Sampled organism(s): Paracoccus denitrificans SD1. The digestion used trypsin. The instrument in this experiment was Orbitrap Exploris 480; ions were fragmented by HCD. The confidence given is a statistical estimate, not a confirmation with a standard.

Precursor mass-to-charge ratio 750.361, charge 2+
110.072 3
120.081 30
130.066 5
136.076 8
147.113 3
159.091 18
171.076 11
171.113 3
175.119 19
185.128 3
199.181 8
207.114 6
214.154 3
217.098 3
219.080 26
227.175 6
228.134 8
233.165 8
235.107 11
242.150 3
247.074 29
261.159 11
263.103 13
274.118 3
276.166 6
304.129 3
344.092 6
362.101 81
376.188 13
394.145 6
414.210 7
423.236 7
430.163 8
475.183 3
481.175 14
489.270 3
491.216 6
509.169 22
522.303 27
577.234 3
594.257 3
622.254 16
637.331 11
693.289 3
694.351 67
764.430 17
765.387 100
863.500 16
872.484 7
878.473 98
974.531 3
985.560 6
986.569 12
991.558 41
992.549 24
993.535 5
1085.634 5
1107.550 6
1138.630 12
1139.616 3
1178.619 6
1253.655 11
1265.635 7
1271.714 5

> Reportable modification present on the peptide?
No modifications to list.

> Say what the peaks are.
175.119 y1 +R
276.166 y2 +T
423.236 y3 +F
522.303 y4 +V
637.331 y5 +D
694.351 y6 +G
765.387 y7 +A
878.473 y8 +L
991.558 y9 +L
1138.630 y10 +F
1253.655 y11 +D
247.074 b2 +DM
362.101 b3 +D
509.169 b4 +F
622.254 b5 +L
974.531 y9-NH3
344.092 b3-H2O
219.080 a2
481.175 a4
594.257 a5
185.128 internal-LA
199.181 internal-LL-CO
227.175 internal-LL
233.165 internal-FL-CO
235.107 internal-DF-CO
242.150 internal-LAG
261.159 internal-FL
263.103 internal-DF
376.188 internal-DFL
394.145 internal-MDF
489.270 internal-DFLL
120.081 imm. F

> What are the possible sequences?
DMDFLLAGDVFTR (prob. 99%)

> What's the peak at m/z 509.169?
For m/z 509.169, the assignment is b4: the first 4 residues (DMDF), charge 1+.

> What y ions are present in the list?
y1, y2, y3, y4, y5, y6, y7, y8, y9, y10 and y11.